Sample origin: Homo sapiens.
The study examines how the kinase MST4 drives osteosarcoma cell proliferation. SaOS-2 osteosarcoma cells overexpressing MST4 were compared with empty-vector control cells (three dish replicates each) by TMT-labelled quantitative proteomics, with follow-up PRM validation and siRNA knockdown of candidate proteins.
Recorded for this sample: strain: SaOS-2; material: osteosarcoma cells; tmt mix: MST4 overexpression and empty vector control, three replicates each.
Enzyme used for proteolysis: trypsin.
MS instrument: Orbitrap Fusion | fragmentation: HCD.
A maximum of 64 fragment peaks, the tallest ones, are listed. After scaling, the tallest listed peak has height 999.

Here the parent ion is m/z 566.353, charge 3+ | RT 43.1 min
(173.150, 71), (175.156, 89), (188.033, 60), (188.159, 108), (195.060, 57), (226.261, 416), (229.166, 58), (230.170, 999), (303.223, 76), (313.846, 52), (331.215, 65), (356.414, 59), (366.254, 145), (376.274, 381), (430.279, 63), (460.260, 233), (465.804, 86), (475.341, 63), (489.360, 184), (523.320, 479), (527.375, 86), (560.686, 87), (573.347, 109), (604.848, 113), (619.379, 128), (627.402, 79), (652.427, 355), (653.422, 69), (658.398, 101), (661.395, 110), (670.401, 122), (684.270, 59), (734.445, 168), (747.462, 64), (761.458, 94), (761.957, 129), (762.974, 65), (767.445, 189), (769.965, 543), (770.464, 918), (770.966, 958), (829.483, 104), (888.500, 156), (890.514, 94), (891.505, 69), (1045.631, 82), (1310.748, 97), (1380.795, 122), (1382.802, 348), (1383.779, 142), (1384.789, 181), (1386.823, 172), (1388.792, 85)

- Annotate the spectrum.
  whole tag (230.170), b5(2+) (523.320), y1 (376.274), y3 (652.427), b2 (460.260), y4 (767.445), y2 (489.360), b6(2+) (604.848), b7(2+) (661.395), b3 (573.347), prec-17(3+) (560.686), b4(2+) (465.804), b5 (1045.631), a1 (303.223), b1 (331.215)

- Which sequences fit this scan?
  (+229.16)-TELK(+229.16)DYLK(+229.16) (confidence 0.99)

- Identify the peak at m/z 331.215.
  The ion at m/z 331.215 is b1, corresponding to the first residue (T), charge 1+.

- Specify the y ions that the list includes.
  y1, y2, y3 and y4.

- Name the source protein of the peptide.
  Putative E3 ubiquitin-protein ligase UBR7 (UBR7, Q8N806), residues 381 to 388.

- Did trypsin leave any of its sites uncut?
  1 in total, after K4.